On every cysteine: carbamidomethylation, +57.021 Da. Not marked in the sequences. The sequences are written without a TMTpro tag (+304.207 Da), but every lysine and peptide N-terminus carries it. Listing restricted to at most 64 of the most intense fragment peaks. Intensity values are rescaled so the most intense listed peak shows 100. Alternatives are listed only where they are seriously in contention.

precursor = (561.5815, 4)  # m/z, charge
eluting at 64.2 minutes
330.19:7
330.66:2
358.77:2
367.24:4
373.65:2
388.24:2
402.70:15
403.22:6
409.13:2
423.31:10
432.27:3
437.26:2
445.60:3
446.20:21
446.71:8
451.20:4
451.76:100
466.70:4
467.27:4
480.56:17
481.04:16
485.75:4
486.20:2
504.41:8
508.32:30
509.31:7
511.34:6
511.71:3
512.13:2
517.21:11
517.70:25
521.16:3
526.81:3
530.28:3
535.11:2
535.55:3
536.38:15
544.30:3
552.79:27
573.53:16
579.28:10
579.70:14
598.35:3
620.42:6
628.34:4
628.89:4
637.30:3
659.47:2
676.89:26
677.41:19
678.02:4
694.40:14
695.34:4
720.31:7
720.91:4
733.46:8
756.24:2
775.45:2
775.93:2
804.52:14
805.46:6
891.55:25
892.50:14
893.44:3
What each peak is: b6^2 (446.20); y7^3 (451.76); y8^3 (481.04); y9^3 (504.41); y2 (508.32); y2 iso1 (509.31); y7^2 (676.89); y4 (694.40); y4 iso1 (695.34); b4 (733.46); b9^2 (775.45); b5 (804.52); b5 iso1 (805.46); b6 (891.55); b6 iso1 (892.50)
ID: LSDLASPEKGEGK [99%]
Mods: only the fixed ones | Theoretical neutral mass: 2242.2990 Da | Precursor mass error: -1.0 ppm | Matched intensity: 48% | Measured neutral mass: 2242.297 Da | Order not shown by the fragments: L1-L4, P7-K9, G10-E11, G12-K13

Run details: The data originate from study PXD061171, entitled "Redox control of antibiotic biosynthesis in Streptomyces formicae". Origin (species): Streptomyces formicae. Sample details: material: whole-cell biomass; medium: SFM agar; time: 5 days growth. The digest was prepared with trypsin. Recorded with CID fragmentation (instrument: Orbitrap Eclipse). The fragment scans are low resolution (about ±0.5 m/z).